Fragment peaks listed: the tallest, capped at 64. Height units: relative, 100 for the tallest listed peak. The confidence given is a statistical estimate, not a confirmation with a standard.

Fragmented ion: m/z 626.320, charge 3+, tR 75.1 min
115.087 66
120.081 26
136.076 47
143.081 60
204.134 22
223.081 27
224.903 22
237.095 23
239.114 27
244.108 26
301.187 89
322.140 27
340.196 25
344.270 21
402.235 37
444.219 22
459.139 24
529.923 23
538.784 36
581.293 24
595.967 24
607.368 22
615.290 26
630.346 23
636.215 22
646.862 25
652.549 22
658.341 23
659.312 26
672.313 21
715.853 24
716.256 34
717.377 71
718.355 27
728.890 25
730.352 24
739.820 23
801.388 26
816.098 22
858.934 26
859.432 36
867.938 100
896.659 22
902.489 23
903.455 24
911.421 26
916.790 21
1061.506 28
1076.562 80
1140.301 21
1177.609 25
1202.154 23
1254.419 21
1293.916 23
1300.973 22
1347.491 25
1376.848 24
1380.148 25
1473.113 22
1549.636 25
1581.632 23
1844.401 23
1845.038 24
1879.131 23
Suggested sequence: AAGYTVHTPYVSLDTPGK [0.99]
Modifications: none
Formula: C85H129N21O27
Calculated monoisotopic mass: 1875.9367 Da
Explained intensity: 44%
Ions assigned:
- a(2), 115.09
- imm. Y, 136.08
- b(2), 143.08
- y(2), 204.13
- HT internal, 239.11
- y(3), 301.19
- GYT internal, 322.14
- y(4), 402.24
- y(10)++, 538.78
- y(6), 630.35
- y(7), 717.38
- b(8), 801.39
- y(16)-H2O++, 858.93
- y(16)-NH3++, 859.43
- y(16)++, 867.94
- y(17)++, 903.46
- b(10), 1061.51
- y(10), 1076.56
- y(11), 1177.61

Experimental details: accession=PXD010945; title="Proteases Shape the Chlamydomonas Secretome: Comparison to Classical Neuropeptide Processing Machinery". Sample from Chlamydomonas reinhardtii. The sample: material: soluble secretome of mating gametes; extract: SDS-PAGE gel slice, tryptic digest. Proteolysis was carried out with trypsin. Instrument: Orbitrap Fusion.